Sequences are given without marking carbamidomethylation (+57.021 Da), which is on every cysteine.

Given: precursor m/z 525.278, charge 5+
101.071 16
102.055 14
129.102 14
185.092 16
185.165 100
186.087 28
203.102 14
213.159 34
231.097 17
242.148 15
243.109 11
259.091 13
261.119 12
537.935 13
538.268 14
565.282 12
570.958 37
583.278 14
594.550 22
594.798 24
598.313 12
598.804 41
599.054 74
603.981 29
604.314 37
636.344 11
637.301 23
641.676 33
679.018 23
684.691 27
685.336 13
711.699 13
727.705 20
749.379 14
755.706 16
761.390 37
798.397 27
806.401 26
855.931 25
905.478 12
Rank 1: VLQTEELVVNKQQRETKNSHQN
Probability correct: 0.99
Mods: none | Chemical formula: C109H184N36O39 | Calculated mass: 2621.3521 Da | Bonds covered: 12 of 21 | Source protein: Semenogelin-2 (SEMG2, Q02383) | Organism: Homo sapiens | Termini: one end was not made by the enzyme | Residues whose order the peaks leave open: V1-L2, Q12-N18, S19-H20, Q21-N22
Labelled peaks: 261.12 = y2 +QN, 243.11 = y4^2 +SH, 685.34 = y11^2, 749.38 = y12^2 +K, 806.40 = y13^2 +N, 537.94 = y13^3, 855.93 = y14^2 +V, 570.96 = y14^3, 603.98 = y15^3 +V, 641.68 = y16^3 +L, 684.69 = y17^3 +E, 727.71 = y18^3 +E, 761.39 = y19^3 +T, 213.16 = b2 +VL, 185.17 = a2, 203.10 = internal TE-CO, 231.10 = internal TE, 242.15 = internal LQ, 259.09 = internal EE, 101.07 = imm(Q), 102.06 = imm(E), 538.27 = y13^3 isotope, 604.31 = y15^3 isotope

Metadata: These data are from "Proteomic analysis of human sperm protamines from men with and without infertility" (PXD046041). Sample species: Homo sapiens. The study assesses protamine isoforms and post-translational modifications in human sperm to find how they differ in infertile men with reduced sperm motility or low sperm count. Sperm from fertile normozoospermic men, infertile asthenozoospermic men and infertile oligoasthenoteratozoospermic men were analysed by top-down and bottom-up LC-MS. These bottom-up runs digest gel-isolated protamine bands with trypsin, chymotrypsin or elastase. Experimental condition: material: sperm; extract: acid-extracted protamines, gel bands of protamine 1 and 2. The peptides result from digestion with chymotrypsin. The mass spectrometer was Orbitrap Fusion Lumos.